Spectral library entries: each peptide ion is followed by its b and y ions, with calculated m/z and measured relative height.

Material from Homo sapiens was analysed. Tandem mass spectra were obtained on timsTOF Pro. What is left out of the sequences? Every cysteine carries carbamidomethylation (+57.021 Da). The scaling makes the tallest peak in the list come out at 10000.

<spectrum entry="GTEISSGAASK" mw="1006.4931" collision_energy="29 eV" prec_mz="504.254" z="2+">
<mass_to_charge>433.241 520.273 607.305 720.389 849.431</mass_to_charge>
<ab>4150 10000 6416 3774 4780</ab>
<ion>"y5+" "y6+" "y7+" "y8+" "y9+"</ion>
</spectrum>

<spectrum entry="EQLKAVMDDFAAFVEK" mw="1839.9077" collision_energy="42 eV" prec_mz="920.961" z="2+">
<mass_to_charge>276.155 371.193 375.224 499.287 570.325 593.329 664.366 669.393 800.433 811.435 915.460 926.462 1030.487 1041.489 1172.529 1271.598 1319.630 1342.635</mass_to_charge>
<ab>5142 3464 4973 10000 4749 6650 3743 3127 4358 4580 2961 3464 2402 4749 5420 1620 2737 2905</ab>
<ion>"y2+" "b3+" "y3+" "b4+" "b5+" "y5+" "y6+" "b6+" "b7+" "y7+" "b8+" "y8+" "b9+" "y9+" "y10+" "y11+" "b12+" "y12+"</ion>
</spectrum>

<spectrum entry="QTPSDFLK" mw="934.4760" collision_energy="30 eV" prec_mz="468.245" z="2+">
<mass_to_charge>260.197 407.265 522.292 529.225 609.324 706.377 807.425</mass_to_charge>
<ab>3667 5239 4905 2666 10000 6191 3428</ab>
<ion>"y2+" "y3+" "y4+" "b5+" "y5+" "y6+" "y7+"</ion>
</spectrum>

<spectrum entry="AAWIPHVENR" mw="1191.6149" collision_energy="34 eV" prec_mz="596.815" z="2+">
<mass_to_charge>289.162 329.161 517.273 654.332 751.385 864.469</mass_to_charge>
<ab>5615 3806 5225 3613 10000 581</ab>
<ion>"y2+" "b3+" "y4+" "y5+" "y6+" "y7+"</ion>
</spectrum>

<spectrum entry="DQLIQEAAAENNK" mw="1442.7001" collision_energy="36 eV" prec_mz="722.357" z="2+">
<mass_to_charge>244.093 261.156 357.177 375.199 470.261 504.241 575.278 598.320 646.315 717.353 727.362 798.399 846.395 940.473 974.454 1087.538 1200.622</mass_to_charge>
<ab>5928 4397 5508 6572 10000 4260 2177 2871 3333 4260 4536 3704 4954 1945 3518 1991 1482</ab>
<ion>"b2+" "y2+" "b3+" "y3+" "b4+" "y4+" "y5+" "b5+" "y6+" "y7+" "b6+" "b7+" "y8+" "b9+" "y9+" "y10+" "y11+"</ion>
</spectrum>

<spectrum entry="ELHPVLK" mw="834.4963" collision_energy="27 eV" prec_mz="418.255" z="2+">
<mass_to_charge>260.197 380.193 456.318 477.246 576.314 593.377 689.398</mass_to_charge>
<ab>10000 4714 6562 3376 8281 5098 5161</ab>
<ion>"y2+" "b3+" "y4+" "b4+" "b5+" "y5+" "b6+"</ion>
</spectrum>